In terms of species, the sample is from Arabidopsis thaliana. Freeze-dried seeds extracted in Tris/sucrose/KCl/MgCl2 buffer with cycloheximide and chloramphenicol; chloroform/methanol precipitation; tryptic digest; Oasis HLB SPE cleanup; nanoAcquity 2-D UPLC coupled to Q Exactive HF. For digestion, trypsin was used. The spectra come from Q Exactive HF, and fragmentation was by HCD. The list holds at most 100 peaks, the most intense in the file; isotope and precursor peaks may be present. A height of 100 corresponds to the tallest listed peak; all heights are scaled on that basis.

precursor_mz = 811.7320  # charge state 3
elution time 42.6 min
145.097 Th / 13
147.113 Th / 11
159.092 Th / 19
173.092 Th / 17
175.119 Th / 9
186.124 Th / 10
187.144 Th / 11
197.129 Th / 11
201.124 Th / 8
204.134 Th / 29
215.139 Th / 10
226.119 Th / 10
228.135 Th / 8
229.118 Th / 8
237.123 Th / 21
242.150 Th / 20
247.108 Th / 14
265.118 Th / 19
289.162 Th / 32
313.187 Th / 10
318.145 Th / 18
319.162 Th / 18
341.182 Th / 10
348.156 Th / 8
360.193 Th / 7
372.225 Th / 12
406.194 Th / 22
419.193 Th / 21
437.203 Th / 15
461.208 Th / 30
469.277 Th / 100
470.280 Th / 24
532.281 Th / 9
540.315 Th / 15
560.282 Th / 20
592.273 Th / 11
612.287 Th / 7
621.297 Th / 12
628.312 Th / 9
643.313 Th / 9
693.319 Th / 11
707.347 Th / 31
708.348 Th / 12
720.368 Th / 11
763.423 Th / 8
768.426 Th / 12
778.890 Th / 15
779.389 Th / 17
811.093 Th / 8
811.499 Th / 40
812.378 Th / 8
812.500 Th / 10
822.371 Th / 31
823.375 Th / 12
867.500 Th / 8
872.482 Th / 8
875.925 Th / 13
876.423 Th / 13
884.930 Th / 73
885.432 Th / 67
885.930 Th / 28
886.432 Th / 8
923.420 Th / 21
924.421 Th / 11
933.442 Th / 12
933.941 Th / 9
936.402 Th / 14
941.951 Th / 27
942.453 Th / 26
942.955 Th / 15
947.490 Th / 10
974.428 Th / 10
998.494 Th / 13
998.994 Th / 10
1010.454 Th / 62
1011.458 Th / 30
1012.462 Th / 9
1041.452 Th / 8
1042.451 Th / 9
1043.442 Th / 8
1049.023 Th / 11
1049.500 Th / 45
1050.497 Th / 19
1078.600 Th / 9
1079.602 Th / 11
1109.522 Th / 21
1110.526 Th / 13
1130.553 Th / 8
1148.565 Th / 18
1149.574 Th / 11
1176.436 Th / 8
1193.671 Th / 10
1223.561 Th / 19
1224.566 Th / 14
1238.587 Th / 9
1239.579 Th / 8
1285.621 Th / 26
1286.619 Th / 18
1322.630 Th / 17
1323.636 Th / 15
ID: ATYTLNPDGTIHVLNETWSN[Deamidated]GK with an M+1 precursor
Est. probability: 90%
Alternatives: n/a
PTMs: deamidation on N20
Explained intensity: 45%
Cleavages seen: 17 of 21
Residues whose order the peaks leave open: A1-T2, P7-D8, G9-I11
What each peak is:
  145.097 a(2)
  147.113 y(1)
  159.092 imm. W
  173.092 b(2)
  186.124 y(2)-H2O
  204.134 y(2)
  318.145 b(3)-H2O
  319.162 y(3)
  406.194 y(4)
  419.193 b(4)-H2O
  437.203 b(4)
  532.281 b(5)-H2O
  592.273 y(5)
  621.297 int PDGTIH
  643.313 y(11) 2+
  693.319 y(6)
  778.890 y(14) 2+
  779.389 y(14) 2+ isotope
  822.371 y(7)
  823.375 y(7) isotope
  875.925 y(16)-H2O 2+
  876.423 y(16)-H2O 2+ isotope
  884.930 y(16) 2+
  885.432 y(16) 2+ isotope
  885.930 y(16) 2+ 2nd isotope
  886.432 y(16) 2+ 3rd isotope
  936.402 y(8)
  941.951 y(17) 2+
  942.453 y(17) 2+ isotope
  942.955 y(17) 2+ 2nd isotope
  998.494 y(18) 2+
  998.994 y(18) 2+ isotope
  1049.023 y(19) 2+
  1049.500 y(9)
  1050.497 y(9) isotope
  1130.553 y(20) 2+
  1148.565 y(10)
  1149.574 y(10) isotope
  1285.621 y(11)
  1286.619 y(11) isotope